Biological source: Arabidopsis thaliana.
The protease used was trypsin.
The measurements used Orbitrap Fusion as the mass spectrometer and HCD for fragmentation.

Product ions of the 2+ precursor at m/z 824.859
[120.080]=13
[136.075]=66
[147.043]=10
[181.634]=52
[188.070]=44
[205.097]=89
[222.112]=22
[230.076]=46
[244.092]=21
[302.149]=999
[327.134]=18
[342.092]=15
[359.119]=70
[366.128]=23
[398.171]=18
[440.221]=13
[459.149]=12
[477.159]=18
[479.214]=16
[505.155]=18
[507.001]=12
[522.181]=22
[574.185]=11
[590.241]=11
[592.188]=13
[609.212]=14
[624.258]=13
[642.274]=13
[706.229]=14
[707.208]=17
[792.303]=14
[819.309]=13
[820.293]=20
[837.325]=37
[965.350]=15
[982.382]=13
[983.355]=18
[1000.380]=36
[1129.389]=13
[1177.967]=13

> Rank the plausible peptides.
DNEYSDLYYAIPW
Estimated confidence: 99%
Alternatives: -

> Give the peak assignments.
136.075 Imm-Y, 205.097 y1, 230.076 b2, 244.092 internal NE, 302.149 y2, 327.134 internal YY, 342.092 b3-NH3, 359.119 b3, 366.128 internal YSD, 398.171 internal YYA, 479.214 internal YSDL, 505.155 b4-NH3, 522.181 b4, 592.188 b5-NH3, 609.212 b5, 706.229 b6-H2O, 707.208 b6-NH3, 819.309 b7-H2O, 820.293 b7-NH3, 837.325 b7, 982.382 b8-H2O, 983.355 b8-NH3, 1000.380 b8

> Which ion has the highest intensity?
m/z 302.149 represents y2, namely the last 2 residues (PW), charge 1+.

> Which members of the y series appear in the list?
y1 and y2.

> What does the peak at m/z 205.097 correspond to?
m/z 205.097 = y1; the last residue (W), charge 1+.